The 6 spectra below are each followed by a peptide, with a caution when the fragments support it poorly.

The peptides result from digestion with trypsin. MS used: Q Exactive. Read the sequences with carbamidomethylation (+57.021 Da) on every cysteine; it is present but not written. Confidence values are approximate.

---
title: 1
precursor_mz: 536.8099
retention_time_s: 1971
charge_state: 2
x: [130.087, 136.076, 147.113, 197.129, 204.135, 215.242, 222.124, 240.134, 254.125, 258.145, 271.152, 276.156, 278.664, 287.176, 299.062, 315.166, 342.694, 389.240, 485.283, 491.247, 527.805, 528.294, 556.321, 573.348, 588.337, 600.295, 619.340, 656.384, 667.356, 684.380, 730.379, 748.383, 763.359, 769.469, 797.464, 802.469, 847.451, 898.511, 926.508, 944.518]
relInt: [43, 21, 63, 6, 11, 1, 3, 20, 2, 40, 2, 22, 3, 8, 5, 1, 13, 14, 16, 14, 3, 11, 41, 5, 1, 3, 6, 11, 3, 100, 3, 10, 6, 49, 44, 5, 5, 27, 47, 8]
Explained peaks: 130.087: y1-17; 147.113: y1; 254.125: b2-17; 258.145: y2-18; 271.152: b2; 276.156: y2; 278.664: b5^2; 342.694: b6^2; 389.240: y3; 485.283: b4; 527.805: p-18^2; 528.294: p-17^2; 556.321: b5; 588.337: y5; 656.384: a6; 667.356: b6-17; 684.380: b6; 769.469: a7; 797.464: b7; 802.469: y7; 898.511: a8; 926.508: b8
Plausible peptides:
1) NRTLAQLEK - 0.98
Share of listed intensity explained: 81% | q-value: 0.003 | Neutral mass: 1071.605 Da

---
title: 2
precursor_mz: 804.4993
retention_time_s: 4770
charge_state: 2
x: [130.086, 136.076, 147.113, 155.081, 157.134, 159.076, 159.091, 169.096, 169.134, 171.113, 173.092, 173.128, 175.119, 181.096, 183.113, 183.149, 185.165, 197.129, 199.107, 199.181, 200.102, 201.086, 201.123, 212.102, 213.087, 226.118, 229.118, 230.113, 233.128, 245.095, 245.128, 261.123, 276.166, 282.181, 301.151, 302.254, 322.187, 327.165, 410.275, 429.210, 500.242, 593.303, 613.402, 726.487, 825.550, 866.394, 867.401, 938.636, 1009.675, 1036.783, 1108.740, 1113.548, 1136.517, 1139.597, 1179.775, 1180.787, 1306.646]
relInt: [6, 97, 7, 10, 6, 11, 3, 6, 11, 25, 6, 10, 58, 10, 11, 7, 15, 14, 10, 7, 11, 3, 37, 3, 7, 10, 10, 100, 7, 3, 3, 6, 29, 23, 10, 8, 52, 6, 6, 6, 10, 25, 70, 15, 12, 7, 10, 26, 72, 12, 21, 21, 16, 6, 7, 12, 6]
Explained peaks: 130.086: y1-17; 147.113: y1; 159.076: b2; 200.102: internal GAA; 212.102: b3-18; 230.113: b3; 282.181: internal LPA; 301.151: b4; 410.275: internal PALK; 429.210: b5; 500.242: b6; 613.402: y6; 726.487: y7; 825.550: y8; 938.636: y9; 1009.675: y10; 1108.740: y11; 1179.775: y12
Plausible peptides:
1) TGAAQAVALVLPALKGK - 0.99
Share of listed intensity explained: 41% | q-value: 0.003 | Neutral mass: 1606.984 Da

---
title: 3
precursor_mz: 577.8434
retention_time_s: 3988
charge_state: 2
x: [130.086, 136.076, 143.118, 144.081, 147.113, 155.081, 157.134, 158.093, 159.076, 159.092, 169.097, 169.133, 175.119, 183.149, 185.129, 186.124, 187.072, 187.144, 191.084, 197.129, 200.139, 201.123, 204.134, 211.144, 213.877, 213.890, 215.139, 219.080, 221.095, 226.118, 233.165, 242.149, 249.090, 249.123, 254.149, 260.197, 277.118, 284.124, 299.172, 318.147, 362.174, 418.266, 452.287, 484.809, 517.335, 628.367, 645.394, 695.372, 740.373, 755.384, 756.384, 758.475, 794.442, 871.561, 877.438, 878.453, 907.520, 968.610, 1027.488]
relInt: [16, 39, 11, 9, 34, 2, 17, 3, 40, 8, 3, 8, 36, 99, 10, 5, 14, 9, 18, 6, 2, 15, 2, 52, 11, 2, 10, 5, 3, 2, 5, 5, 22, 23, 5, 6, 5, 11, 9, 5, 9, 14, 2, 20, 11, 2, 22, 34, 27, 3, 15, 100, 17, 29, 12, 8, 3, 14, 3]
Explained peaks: 130.086: y1-17; 147.113: y1; 159.076: a2; 187.072: b2; 260.197: y2; 284.124: b3; 418.266: y4; 452.287: internal PIIQ; 484.809: y9^2; 517.335: y5; 628.367: y6-17; 645.394: y6; 758.475: y7; 871.561: y8; 968.610: y9
Plausible peptides:
1) DAPIIQVSALK - 0.99
Share of listed intensity explained: 36% | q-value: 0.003 | Neutral mass: 1153.672 Da

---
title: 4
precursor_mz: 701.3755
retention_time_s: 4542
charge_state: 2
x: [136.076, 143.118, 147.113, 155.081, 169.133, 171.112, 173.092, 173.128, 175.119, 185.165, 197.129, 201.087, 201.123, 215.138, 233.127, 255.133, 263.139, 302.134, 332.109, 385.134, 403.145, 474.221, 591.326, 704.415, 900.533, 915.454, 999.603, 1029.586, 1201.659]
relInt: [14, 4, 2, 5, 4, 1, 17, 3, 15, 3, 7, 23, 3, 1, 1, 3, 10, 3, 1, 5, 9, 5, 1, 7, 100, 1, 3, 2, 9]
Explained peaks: 169.133: internal VP-28; 173.092: a2; 175.119: y1; 197.129: internal VP; 201.087: b2; 215.138: internal LT; 302.134: internal SDV; 332.109: internal ESD; 385.134: b4-18; 403.145: b4; 591.326: y5; 704.415: y6; 900.533: y8; 999.603: y9; 1201.659: y11
Plausible peptides:
1) AESDVPVIMLTAR - 0.99
Share of listed intensity explained: 78% | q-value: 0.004 | Neutral mass: 1400.736 Da

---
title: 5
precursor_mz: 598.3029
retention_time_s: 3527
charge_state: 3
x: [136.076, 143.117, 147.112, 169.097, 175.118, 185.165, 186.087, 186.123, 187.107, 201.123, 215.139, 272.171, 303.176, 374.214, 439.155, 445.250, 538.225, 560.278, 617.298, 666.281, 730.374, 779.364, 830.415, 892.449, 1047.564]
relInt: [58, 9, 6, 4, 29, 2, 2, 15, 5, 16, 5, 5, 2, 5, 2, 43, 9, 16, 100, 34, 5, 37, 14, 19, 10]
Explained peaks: 175.118: y1; 186.087: internal AN; 303.176: y3; 374.214: y4; 439.155: b4; 445.250: y5; 538.225: b5; 560.278: y6; 617.298: y7; 666.281: b6; 779.364: b7; 830.415: y9; 892.449: b8
Plausible peptides:
1) DGHEVQLLANVGDAAGAR - 0.99
Share of listed intensity explained: 69% | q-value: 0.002 | Neutral mass: 1791.887 Da

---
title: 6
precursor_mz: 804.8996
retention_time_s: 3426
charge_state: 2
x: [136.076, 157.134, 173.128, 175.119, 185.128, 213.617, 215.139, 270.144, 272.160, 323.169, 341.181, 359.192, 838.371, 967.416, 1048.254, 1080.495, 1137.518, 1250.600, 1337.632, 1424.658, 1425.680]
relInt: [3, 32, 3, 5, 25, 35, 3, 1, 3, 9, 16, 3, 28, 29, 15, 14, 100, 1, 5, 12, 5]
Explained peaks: 157.134: a2; 175.119: y1; 185.128: b2; 272.160: b3; 341.181: b4-18; 359.192: b4; 1250.600: y10; 1337.632: y11; 1424.658: y12
Plausible peptides:
1) ALSSMHAKNVFTM[Oxidation]R - 0.40
2) ALSSM[Oxidation]HAKNVFTMR - 0.15
Positional isomers that this scan does not fully resolve.
Neutral mass: 1607.785 Da